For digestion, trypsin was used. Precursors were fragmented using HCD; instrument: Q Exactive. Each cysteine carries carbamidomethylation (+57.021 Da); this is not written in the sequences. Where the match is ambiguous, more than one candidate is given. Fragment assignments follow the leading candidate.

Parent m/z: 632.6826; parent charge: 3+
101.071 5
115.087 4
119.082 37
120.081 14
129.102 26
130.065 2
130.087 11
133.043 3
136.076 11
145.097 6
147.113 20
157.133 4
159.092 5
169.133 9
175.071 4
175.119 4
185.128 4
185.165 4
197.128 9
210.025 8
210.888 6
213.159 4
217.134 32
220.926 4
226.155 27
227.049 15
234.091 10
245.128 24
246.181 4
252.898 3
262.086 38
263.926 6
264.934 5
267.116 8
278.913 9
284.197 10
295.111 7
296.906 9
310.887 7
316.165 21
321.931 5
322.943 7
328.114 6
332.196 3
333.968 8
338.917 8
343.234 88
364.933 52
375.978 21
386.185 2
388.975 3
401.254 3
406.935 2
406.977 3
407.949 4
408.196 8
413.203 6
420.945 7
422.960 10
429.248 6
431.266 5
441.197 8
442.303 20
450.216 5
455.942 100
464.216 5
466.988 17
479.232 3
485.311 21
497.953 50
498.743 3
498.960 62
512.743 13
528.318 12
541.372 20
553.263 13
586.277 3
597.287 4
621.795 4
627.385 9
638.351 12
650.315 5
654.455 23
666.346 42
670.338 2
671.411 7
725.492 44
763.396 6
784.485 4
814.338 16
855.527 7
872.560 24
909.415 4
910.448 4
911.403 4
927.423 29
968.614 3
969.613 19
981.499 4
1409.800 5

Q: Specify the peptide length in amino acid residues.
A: 17 amino acid residues.

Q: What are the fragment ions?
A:
mz,ion
120.081,imm(F)
129.102,y1-H2O
130.087,y1-NH3
133.043,imm(C(cam))
147.113,y1
234.091,a2
246.181,y2
262.086,b2
284.197,int. AIV
316.165,int. PFA
328.114,int. PDD
332.196,int. FAI
343.234,y3
386.185,int. CPK
429.248,int. LPFA
431.266,int. FAIV
441.197,int. PDDL
442.303,y4
464.216,b8++
485.311,y9++
512.743,b9++
528.318,int. PFAIV
541.372,y5
553.263,int. PKPDD
586.277,b10++
621.795,b11++
627.385,int. PFAIVV
654.455,y6
666.346,int. PKPDDL
725.492,y7
814.338,b7
855.527,y8-NH3
872.560,y8
909.415,b8-H2O
927.423,b8
969.613,y9
1409.800,y13

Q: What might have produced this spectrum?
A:
* TCPKPDDLPFAIVVPVK [0.99]

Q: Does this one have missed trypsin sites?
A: Zero.

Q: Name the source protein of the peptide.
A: Beta-2-glycoprotein 1 (APOH, A0ABI7X0V5), residues 22 to 38.

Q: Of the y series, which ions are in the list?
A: y1, y2, y3, y4, y5, y6, y7, y8, y9 and y13.

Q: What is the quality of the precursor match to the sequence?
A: theoretical_mz=632.6815; error=+1.7 ppm.